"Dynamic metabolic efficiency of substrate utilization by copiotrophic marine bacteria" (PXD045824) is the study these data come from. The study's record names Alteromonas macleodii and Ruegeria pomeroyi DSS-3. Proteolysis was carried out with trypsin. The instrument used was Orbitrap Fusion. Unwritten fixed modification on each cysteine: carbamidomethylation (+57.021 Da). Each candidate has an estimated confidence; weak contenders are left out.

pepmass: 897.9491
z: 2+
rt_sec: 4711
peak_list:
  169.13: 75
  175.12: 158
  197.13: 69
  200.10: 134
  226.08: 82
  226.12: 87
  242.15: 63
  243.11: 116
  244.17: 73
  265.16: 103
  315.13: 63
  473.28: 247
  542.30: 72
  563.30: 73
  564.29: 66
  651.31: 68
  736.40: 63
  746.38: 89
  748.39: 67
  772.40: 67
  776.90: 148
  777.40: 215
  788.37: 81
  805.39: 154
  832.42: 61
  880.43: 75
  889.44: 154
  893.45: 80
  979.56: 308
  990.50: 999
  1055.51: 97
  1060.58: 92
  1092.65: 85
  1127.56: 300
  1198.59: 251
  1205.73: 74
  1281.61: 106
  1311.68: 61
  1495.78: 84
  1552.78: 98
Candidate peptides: {"NQGPSLAHPFGTDQLGR": "99%"}
Modifications: none
Theoretical neutral mass: 1793.8809 Da
Bonds covered: 10 of 16
Protein match: Peptide/nickel/opine uptake family ABC transporter, permease protein (SPO2816, Q5LPN2)
Precursor neutral mass: 1793.884 Da
Residues the ladder does not order: N1-Q2, P4-S5, G11-D13, Q14-G16
Identified fragments: y1 175.12 | b2-17 226.08 | int(QL) 242.15 | b2 243.11 | y4 473.28 | y10^2 564.29 | b7-17 651.31 | y7 746.38 | y14^2 748.39 | y15^2 776.90 | a8 777.40 | b8-17 788.37 | b8 805.39 | y16-17^2 832.42 | precursor-17^2 889.44 | y8 893.45 | y9 990.50 | y10 1127.56 | y11 1198.59 | y12 1311.68 | y14 1495.78 | y15 1552.78
Likely interfering peptide: EGQYLLIPVKDQPAPK, 2+, precursor 898.50. Ions: y2 244.17 | b3 315.13 | y9 979.56 | y10 1092.65 | y11 1205.73